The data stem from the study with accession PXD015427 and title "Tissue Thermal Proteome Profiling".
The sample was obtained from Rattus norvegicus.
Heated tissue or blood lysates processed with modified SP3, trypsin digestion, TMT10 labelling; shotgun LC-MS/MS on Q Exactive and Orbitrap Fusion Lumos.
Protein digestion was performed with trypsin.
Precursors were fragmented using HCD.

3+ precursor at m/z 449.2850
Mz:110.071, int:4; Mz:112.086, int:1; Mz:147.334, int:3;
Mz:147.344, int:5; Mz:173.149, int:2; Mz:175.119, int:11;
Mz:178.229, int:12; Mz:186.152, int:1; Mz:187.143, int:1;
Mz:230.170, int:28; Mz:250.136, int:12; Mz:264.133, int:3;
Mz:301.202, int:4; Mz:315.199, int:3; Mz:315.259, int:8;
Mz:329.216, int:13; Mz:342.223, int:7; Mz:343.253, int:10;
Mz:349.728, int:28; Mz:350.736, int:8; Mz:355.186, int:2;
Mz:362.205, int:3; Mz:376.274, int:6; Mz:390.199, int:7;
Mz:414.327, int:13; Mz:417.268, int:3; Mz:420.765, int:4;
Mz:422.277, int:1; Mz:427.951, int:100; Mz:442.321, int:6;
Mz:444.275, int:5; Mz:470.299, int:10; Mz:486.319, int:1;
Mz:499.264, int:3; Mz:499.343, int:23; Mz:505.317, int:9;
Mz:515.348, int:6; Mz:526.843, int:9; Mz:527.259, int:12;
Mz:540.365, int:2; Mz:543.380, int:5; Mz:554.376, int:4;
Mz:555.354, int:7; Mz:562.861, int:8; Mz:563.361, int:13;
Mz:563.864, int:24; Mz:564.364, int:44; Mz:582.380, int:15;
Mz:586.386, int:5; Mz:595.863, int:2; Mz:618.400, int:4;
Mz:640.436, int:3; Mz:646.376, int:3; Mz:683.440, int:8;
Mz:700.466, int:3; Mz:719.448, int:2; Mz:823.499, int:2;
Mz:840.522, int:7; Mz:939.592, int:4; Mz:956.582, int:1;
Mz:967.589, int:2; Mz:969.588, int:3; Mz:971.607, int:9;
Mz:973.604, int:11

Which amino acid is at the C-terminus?
That is arginine (R).

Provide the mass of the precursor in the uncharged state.
Computed: 1344.833 Da. Method: (m/z − 1.00728) × 3.

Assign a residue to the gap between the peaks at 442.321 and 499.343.
The separation is 57.022, consistent with glycine (G) at residue mass 57.021.

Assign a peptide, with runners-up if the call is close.
[TMT6plex]-LVGM[Oxidation]PAK[TMT6plex]R
Confidence: 0.95

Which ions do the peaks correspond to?
175.119: y1 +R, 700.466: y4 +PAK[TMT6plex], 350.736: y4^2, 343.253: b1 +[TMT6plex]-L, 442.321: b2 +V, 499.343: b3 +G, 646.376: b4 +M[Oxidation], 515.348: y2-NH3, 586.386: y3-NH3, 683.440: y4-NH3, 342.223: y4-NH3^2, 840.522: y6-CH4SO, 939.592: y7-CH4SO, 582.380: b4-CH4SO, 315.259: a1, 414.327: a2, 427.951: precursor-CH4SO^3, 112.086: imm R-NH3, 230.170: cleaved tag

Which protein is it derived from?
Stress-70 protein, mitochondrial (Hspa9, P48721), residues 100 to 107.

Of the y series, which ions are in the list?
y1 and y4.

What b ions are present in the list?
b1, b2, b3 and b4.